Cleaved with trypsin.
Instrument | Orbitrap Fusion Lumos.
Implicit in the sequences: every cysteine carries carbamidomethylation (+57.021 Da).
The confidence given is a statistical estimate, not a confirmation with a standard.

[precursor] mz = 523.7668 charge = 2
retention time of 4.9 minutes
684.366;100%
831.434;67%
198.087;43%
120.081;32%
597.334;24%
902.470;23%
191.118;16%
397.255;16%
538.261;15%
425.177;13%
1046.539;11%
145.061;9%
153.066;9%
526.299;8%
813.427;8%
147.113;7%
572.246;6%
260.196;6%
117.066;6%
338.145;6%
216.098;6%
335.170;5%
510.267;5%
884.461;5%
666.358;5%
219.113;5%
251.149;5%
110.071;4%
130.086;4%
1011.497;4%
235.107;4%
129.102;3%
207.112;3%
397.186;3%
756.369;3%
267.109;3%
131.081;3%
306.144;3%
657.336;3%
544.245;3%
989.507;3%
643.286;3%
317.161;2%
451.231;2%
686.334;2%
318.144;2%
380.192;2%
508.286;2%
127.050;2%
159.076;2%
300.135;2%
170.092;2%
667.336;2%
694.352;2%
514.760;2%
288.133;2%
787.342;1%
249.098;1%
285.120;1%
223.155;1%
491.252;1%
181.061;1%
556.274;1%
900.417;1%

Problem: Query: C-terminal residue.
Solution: Residue: lysine (K).

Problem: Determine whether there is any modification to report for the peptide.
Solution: No, none.

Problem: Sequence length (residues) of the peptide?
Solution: Length: 10 residues.

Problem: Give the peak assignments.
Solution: imm. H = 110.071; a2 = 117.066; imm. F = 120.081; b2-H2O = 127.050; y1-H2O = 129.102; y1-NH3 = 130.086; internal SA-CO = 131.081; b2 = 145.061; y1 = 147.113; internal SA = 159.076; internal AF-CO = 191.118; b3-H2O = 198.087; internal FS-CO = 207.112; b3 = 216.098; internal AF = 219.113; internal HL-CO = 223.155; internal FS = 235.107; internal EH-H2O = 249.098; internal HL = 251.149; y2 = 260.196; internal EH = 267.109; internal SAF-H2O = 288.133; internal SAF = 306.144; internal AEH = 338.145; internal EHL = 380.192; y3 = 397.255; internal SAEH = 425.177; internal AEHL = 451.231; y4-H2O = 508.286; precursor-H2O 2+ = 514.760; y4 = 526.299; y5 = 597.334; y6-H2O = 666.358; y6-NH3 = 667.336; y6 = 684.366; b8 = 787.342; y7-H2O = 813.427; y7 = 831.434; y8-H2O = 884.461; b9 = 900.417; y8 = 902.470; y9 = 989.507

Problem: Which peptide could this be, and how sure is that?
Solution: GSAFSAEHLK
Assignment confidence: 0.99

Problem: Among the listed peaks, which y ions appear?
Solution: y1, y2, y3, y4, y5, y6, y7, y8 and y9.